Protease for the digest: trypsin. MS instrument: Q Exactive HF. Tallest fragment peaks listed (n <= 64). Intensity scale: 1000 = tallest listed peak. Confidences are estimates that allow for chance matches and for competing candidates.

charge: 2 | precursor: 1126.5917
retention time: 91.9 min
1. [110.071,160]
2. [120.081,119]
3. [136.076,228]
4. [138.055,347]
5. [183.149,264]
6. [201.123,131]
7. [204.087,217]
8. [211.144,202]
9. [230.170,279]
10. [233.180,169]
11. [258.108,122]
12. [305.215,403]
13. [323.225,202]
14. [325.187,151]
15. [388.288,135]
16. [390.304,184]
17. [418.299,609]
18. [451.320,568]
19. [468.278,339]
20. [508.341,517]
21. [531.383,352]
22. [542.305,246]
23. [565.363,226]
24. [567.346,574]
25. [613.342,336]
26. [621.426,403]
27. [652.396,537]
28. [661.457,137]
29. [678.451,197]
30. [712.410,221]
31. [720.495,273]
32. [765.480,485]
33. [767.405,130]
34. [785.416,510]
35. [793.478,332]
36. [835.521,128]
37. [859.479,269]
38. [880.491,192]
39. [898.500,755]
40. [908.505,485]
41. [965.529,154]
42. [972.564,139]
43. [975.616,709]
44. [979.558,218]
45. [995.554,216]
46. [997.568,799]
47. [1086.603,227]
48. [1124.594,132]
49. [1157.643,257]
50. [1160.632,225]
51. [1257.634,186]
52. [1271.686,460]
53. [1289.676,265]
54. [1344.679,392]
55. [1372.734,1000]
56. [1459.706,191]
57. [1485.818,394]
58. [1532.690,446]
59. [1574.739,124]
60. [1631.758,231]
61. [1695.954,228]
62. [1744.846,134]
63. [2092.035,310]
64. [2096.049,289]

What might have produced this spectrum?
* [+304.2071]-LLFDDGYEC[+57.0215]DVLGK[+304.2071] (prob. 0.99)

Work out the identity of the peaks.
- 120.081: immonium F
- 136.076: immonium Y
- 305.215: cleaved tag
- 390.304: a1
- 418.299: b1
- 451.320: y1
- 508.341: y2
- 531.383: b2
- 621.426: y3
- 678.451: b3
- 720.495: y4
- 765.480: a4
- 793.478: b4
- 835.521: y5
- 908.505: b5
- 965.529: b6
- 995.554: y6
- 1124.594: y7
- 1257.634: b8
- 1344.679: y9
- 1459.706: y10
- 1532.690: b10
- 1574.739: y11
- 1631.758: b11
- 1744.846: b12

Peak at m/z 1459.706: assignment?
That peak, m/z 1459.706, is y10: the last 10 residues (DGYECDVLGK), charge 1+.

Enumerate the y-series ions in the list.
y1, y2, y3, y4, y5, y6, y7, y9, y10 and y11.

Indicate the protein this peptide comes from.
TP53-binding protein 1 (Tp53bp1, F1M842), residues 1517 to 1530 (other genes whose proteins hold it: 1).